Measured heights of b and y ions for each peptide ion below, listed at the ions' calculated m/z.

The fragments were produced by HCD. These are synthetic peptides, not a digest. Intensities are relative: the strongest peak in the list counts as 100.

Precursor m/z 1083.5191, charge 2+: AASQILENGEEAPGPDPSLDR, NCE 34
143.081  7 = b2
175.119  24 = y1
358.172  9 = b4
587.315  100 = y5
953.469  37 = y9
1024.506  11 = y10
1153.548  6 = y11
1339.612  6 = y13
1453.655  7 = y14
1582.698  8 = y15
1695.782  5 = y16

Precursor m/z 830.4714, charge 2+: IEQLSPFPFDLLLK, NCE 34
147.113  10 = y1
243.134  52 = b2
260.197  13 = y2
371.193  99 = b3
373.281  11 = y3
423.260  4 = y7^2
484.277  9 = b4
486.365  21 = y4
496.794  1 = y8^2
545.321  2 = y9^2
571.309  6 = b5
588.837  1 = y10^2
601.392  11 = y5
668.361  1 = b6
748.460  4 = y6
815.430  1 = b7
845.513  85 = y7
992.582  16 = y8
1089.634  100 = y9
1174.578  1 = b10
1176.666  62 = y10
1289.750  17 = y11
1417.809  1 = y12
1546.852  1 = y13

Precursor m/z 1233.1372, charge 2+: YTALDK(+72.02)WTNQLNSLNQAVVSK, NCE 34
147.113  37 = y1
234.145  100 = y2
265.118  27 = b2
333.213  91 = y3
336.155  22 = b3
432.282  42 = y4
503.319  43 = y5
631.377  21 = y6
745.420  56 = y7
764.383  18 = b6
945.536  25 = y9
1059.579  46 = y10
1172.663  19 = y11
1414.765  21 = y13
1515.812  49 = y14

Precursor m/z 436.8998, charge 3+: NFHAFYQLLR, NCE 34
175.119  78 = y1
288.203  55 = y2
399.178  38 = b3
401.287  100 = y3
470.215  40 = b4
529.346  52 = y4
617.283  27 = b5
692.409  9 = y5
780.346  9 = b6
839.477  9 = y6
910.515  8 = y7

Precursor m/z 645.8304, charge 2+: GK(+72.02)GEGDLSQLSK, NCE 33
147.113  18 = y1
234.145  16 = y2
258.145  61 = b2
315.166  20 = b3
347.229  12 = y3
444.209  5 = b4
475.287  9 = y4
501.230  3 = b5
562.320  17 = y5
616.257  1 = b6
617.320  3 = y11^2
675.404  16 = y6
790.430  6 = y7
847.452  32 = y8
944.432  1 = b9
976.495  14 = y9
1033.516  100 = y10
1057.516  2 = b10

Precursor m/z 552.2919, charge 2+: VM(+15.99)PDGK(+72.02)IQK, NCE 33
147.113  7 = y1
247.111  20 = b2
275.171  4 = y2
388.255  6 = y3
429.240  14 = y7^2
502.758  3 = y8^2
516.212  1 = b5
588.372  1 = y4
645.393  16 = y5
716.328  1 = b6
760.420  7 = y6
857.473  100 = y7
1004.508  2 = y8

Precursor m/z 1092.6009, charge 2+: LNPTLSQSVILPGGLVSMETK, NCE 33
147.113  2 = y1
228.134  11 = b2
248.160  5 = y2
325.187  7 = b3
377.203  2 = y3
426.235  6 = b4
508.244  5 = y4
539.319  3 = b5
595.276  17 = y5
626.351  2 = b6
694.344  7 = y6
807.428  3 = y7
841.441  2 = b8
864.450  6 = y8
921.471  6 = y9
940.510  4 = b9
1018.524  100 = y10
1053.594  2 = b10
1131.608  28 = y11
1244.692  23 = y12
1343.760  9 = y13
1430.792  14 = y14
1558.851  2 = y15
1645.883  11 = y16

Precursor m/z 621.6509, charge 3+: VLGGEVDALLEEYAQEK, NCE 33
147.113  37 = y1
213.160  26 = b2
270.181  28 = b3
276.155  20 = y2
456.245  19 = b5
475.251  43 = y4
505.245  21 = y8^2
638.314  60 = y5
670.341  22 = b7
741.378  28 = b8
767.357  35 = y6
896.400  100 = y7
1009.484  34 = y8
1193.605  25 = y10

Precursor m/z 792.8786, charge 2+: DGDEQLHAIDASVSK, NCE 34
147.113  74 = y1
173.056  8 = b2
234.145  100 = y2
288.083  41 = b3
333.213  21 = y3
417.125  17 = b4
420.245  17 = y4
464.248  15 = y9^2
491.282  34 = y5
545.184  31 = b5
606.309  23 = y6
649.341  7 = y12^2
658.268  20 = b6
719.393  21 = y7
735.365  17 = y14^2
790.430  48 = y8
795.327  33 = b7
866.364  31 = b8
927.489  72 = y9
979.448  34 = b9
1040.573  20 = y10
1094.475  31 = b10
1165.512  23 = b11
1252.544  19 = b12